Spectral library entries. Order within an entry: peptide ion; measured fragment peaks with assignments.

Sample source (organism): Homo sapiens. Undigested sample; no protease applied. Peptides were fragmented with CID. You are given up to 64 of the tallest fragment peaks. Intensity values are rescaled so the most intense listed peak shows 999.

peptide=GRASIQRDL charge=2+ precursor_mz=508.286
<peaks>
{151.130, 16}
{197.103, 32} b2-NH3
{214.130, 30} b2
{296.154, 32}
{334.675, 20}
{378.727, 22}
{384.210, 26}
{385.225, 78} b7²⁺
{392.724, 23} y7-H2O²⁺
{394.230, 198}
{400.208, 18}
{403.230, 16} y3
{406.747, 33}
{409.214, 33}
{422.239, 18}
{428.262, 30} internal RASI
{433.747, 18}
{434.223, 46} b8-NH3²⁺
{442.258, 47}
{442.738, 434} b8²⁺
{443.733, 16}
{444.262, 15}
{450.764, 21}
{451.264, 140}
{451.744, 999}
{463.250, 20}
{463.746, 59}
{463.883, 64}
{464.215, 44}
{464.553, 19}
{468.556, 18}
{468.891, 16}
{474.758, 28}
{475.011, 27}
{475.255, 54}
{475.456, 18}
{479.763, 17}
{485.283, 61} b5
{490.767, 73}
{491.277, 26}
{493.275, 19}
{528.288, 18}
{531.288, 43} y4
{532.328, 23}
{551.299, 19}
{580.136, 17}
{583.143, 21}
{597.098, 30}
{597.349, 35}
{597.600, 30}
{600.989, 22}
{613.342, 76} b6
{630.371, 17}
{644.374, 21} y5
{644.799, 18}
{645.299, 20}
{680.360, 17}
{686.305, 16}
{731.406, 52} y6
{752.416, 26} b7-NH3
{802.443, 119} y7
{811.450, 16}
{817.419, 29}
{867.445, 23} b8-NH3
</peaks>
Reliability: firm

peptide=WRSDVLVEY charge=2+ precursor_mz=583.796
<peaks>
{178.249, 23}
{182.081, 74} y1
{229.118, 44} internal VE
{247.108, 104}
{275.103, 13}
{293.113, 420} y2-H2O
{311.124, 156} y2
{342.202, 13} internal LVE
{343.188, 13} b2
{354.115, 27}
{391.197, 14}
{392.181, 12} y3-H2O
{410.192, 64} y3
{417.717, 13}
{425.251, 16}
{428.738, 52} b7²⁺
{443.725, 33}
{468.684, 14}
{479.262, 82}
{484.254, 50} b8-H2O²⁺
{492.247, 14}
{492.756, 24}
{493.259, 334} b8²⁺
{517.757, 38}
{518.311, 26}
{523.277, 40} y4
{525.255, 31}
{525.763, 17}
{530.253, 20}
{543.205, 16}
{545.248, 14} b4
{548.263, 42}
{551.303, 29}
{560.793, 27}
{565.259, 18}
{565.796, 20}
{566.272, 100}
{630.254, 14}
{633.339, 12}
{644.315, 99} b5
{671.983, 13}
{702.735, 18}
{715.303, 23}
{740.428, 32}
{740.758, 33}
{757.400, 230} b6
{773.356, 15}
{776.405, 30}
{799.431, 13}
{802.932, 16}
{814.374, 62}
{824.407, 14} y7
{855.457, 24}
{856.468, 999} b7
{868.432, 22}
{872.427, 14}
{886.443, 80}
{908.472, 15}
{935.442, 15}
{985.511, 440} b8
{1002.457, 48}
{1034.504, 17}
{1035.490, 13}
{1049.507, 16}
</peaks>
Reliability: firm

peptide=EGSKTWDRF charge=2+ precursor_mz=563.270
<peaks>
{151.136, 100}
{178.250, 62}
{216.134, 85}
{277.118, 43}
{322.187, 370} y2
{366.177, 97}
{384.188, 135} b4-H2O
{407.719, 84}
{416.233, 135} internal KTW
{416.729, 86}
{425.239, 57}
{426.721, 42} y6²⁺
{437.215, 122} y3
{438.264, 101}
{449.214, 81}
{458.243, 41}
{461.234, 50} y7-H2O²⁺
{462.720, 45}
{466.757, 257}
{470.239, 39} y7²⁺
{471.723, 104} b8-H2O²⁺
{472.244, 182}
{480.228, 40}
{480.727, 259} b8²⁺
{480.755, 399}
{481.251, 335}
{485.237, 187} b5-H2O
{489.760, 999}
{497.745, 59}
{498.749, 299} y8²⁺
{506.289, 39}
{506.791, 51}
{513.807, 297}
{536.256, 71}
{545.259, 497}
{546.245, 65}
{547.493, 49}
{570.303, 68}
{587.307, 149}
{606.317, 212}
{606.517, 511}
{606.716, 251}
{606.918, 56}
{623.294, 463} y4
{631.133, 79}
{643.334, 46}
{643.531, 125}
{643.734, 125}
{643.933, 106}
{646.369, 49}
{664.325, 46}
{667.651, 47}
{672.394, 53}
{687.320, 72}
{700.390, 137}
{706.332, 160} y5-H2O
{724.342, 714} y5
{751.350, 63}
{768.333, 43}
{786.343, 288} b7-H2O
{804.353, 54} b7
{814.434, 118}
{943.478, 53}
{1066.527, 65}
</peaks>
Reliability: firm